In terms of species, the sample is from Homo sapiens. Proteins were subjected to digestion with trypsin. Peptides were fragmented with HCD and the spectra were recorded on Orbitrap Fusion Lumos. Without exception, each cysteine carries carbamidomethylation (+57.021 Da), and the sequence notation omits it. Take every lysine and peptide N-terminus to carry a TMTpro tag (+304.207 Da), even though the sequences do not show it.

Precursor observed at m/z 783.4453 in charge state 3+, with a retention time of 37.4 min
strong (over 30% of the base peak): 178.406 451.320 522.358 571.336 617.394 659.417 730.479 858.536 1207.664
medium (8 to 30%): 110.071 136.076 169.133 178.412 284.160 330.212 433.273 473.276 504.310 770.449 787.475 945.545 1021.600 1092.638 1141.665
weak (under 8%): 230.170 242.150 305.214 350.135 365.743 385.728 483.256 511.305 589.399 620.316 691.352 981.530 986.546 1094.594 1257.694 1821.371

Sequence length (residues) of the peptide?
16 residues in total.

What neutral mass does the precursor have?
2347.314 Da, calculated as (m/z − 1.00728) × 3.

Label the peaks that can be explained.
451.320	y1 +K
522.358	y2 +A
659.417	y3 +H
330.212	y3^2
787.475	y4 +Q
945.545	y6 +SA
473.276	y6^2
1141.665	y8 +PV
571.336	y8^2
433.273	b1 +Q
504.310	b2 +A
617.394	b3 +L
730.479	b4 +L
858.536	b5 +Q
1021.600	b6 +Y
1092.638	b7 +A
1207.664	b8 +D
770.449	y4-NH3
385.728	y4-NH3^2
589.399	a3
242.150	internal LQ
284.160	internal PVS
350.135	internal YAD
483.256	internal PVSAQ
620.316	internal PVSAQH
110.071	imm. H
136.076	imm. Y
305.214	cleaved tag

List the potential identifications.
  QALLQYADPVSAQHAK: 99%

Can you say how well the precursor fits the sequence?
Since the calculated m/z is 783.4455, the error works out to -0.2 ppm.